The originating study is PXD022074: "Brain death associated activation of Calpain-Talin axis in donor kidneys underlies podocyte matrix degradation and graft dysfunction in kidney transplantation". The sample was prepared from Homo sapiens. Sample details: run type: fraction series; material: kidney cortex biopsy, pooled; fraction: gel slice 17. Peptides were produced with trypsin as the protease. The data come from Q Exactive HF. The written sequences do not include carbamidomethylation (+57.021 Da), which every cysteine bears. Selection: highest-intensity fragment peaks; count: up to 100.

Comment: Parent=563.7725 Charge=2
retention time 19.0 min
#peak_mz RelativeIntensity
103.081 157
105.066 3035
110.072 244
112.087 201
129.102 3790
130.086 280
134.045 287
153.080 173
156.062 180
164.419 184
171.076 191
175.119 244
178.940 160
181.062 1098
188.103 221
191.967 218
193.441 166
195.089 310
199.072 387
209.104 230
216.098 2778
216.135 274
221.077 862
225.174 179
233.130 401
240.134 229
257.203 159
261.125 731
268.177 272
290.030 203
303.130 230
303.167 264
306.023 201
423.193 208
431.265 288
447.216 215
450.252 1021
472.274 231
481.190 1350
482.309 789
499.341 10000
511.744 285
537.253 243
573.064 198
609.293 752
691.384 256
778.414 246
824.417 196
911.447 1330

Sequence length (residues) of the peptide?
Residue count: 10.

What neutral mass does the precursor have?
1125.530 Da, which is the difference m/z − 1.00728 multiplied by 2.

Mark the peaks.
ion	m/z
y_1	134.045
a_2	188.103
b_2-NH3	199.072
b_2	216.098
y_2	221.077
b_3	303.130
int SSK	303.167
y_4	481.190
y_9-NH3^2+	511.744
y_5	609.293
y_7	824.417
y_8	911.447

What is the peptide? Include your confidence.
SQSSKKPYSD
Chance of being right: 99%